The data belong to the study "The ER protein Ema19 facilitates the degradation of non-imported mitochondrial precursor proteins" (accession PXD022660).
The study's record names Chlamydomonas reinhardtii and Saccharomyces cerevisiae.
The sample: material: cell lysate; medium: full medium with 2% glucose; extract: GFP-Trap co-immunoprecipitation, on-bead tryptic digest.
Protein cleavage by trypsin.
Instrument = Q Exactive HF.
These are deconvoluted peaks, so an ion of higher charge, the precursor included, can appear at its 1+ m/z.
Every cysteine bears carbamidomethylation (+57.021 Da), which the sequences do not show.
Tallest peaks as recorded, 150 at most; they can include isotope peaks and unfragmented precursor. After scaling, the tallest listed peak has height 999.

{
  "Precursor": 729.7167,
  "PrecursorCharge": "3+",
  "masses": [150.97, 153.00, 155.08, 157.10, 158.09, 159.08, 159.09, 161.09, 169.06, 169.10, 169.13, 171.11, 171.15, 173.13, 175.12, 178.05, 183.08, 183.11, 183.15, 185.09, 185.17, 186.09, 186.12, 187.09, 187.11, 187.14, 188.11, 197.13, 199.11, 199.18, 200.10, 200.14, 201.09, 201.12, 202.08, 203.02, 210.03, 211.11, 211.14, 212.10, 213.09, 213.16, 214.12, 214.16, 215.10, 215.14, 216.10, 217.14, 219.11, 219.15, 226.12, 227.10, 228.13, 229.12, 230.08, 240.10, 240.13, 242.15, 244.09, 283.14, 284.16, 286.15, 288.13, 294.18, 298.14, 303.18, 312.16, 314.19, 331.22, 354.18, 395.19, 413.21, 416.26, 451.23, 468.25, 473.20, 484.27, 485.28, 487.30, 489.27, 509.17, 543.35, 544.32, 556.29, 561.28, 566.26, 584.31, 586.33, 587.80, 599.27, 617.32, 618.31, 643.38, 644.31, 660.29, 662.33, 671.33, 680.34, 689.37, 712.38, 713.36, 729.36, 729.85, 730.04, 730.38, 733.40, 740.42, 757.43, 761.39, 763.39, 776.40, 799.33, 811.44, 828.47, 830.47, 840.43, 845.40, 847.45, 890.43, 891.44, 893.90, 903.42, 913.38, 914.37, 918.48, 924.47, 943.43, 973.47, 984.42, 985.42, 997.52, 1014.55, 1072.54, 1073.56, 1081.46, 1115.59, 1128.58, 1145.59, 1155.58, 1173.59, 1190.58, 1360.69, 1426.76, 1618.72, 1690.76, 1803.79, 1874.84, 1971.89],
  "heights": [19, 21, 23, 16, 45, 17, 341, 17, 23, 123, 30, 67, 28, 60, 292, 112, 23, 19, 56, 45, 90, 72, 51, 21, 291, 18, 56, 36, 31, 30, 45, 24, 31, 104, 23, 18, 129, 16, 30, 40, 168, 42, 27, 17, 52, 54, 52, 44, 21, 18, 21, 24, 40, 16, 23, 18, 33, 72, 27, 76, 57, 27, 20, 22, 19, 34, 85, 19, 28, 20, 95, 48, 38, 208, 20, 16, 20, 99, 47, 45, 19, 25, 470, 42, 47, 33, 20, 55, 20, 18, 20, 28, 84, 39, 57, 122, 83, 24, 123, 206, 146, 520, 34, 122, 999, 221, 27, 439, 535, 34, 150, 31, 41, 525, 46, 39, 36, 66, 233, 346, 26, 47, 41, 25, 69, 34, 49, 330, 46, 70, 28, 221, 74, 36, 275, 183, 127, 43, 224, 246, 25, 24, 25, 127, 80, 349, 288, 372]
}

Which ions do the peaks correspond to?
y1 (175.12) | y2 (303.18) | y3 (416.26) | y4 (487.30) | y5 (544.32) | y6 (643.38) | y7 (757.43) | y8 (828.47) | y9 (1014.55) | y10 (1115.59) | y13 (1426.76) | b2 (286.15) | b5 (561.28) | b6 (662.33) | b7 (761.39) | b9 (973.47) | b10 (1072.54) | b11 (1173.59) | b12++ (680.34) | y1-NH3 (158.09) | y8-NH3 (811.44) | y9-NH3 (997.52) | b6-H2O (644.31) | b8-H2O (840.43) | b11-H2O (1155.58) | b12-H2O++ (671.33) | a7 (733.40) | a11 (1145.59) | internal-VG (157.10) | internal-VP-CO (169.13) | internal-TV-CO (173.13) | internal-TV-H2O (183.11) | internal-PD-CO (185.09) | internal-AN (186.09) | internal-NV-CO (186.12) | internal-DV-CO (187.11) | internal-VP (197.13) | internal-TV (201.12) | internal-PD (213.09) | internal-NV (214.12) | internal-LQ-CO (214.16) | internal-DV (215.10) | internal-FA (219.11) | internal-VGA (228.13) | internal-LQ (242.15) | internal-TW (288.13) | internal-VPD (312.16) | internal-TVPD (413.21) | imm(W) (159.09) | internal-AN iso1 (187.09) | internal-DV-CO iso1 (188.11)

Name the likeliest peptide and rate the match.
REGFATVPDVTWANVGALQR
Chance of being right: 99%

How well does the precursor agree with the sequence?
That is an error of +2.3 ppm, since the calculated m/z is 729.7150.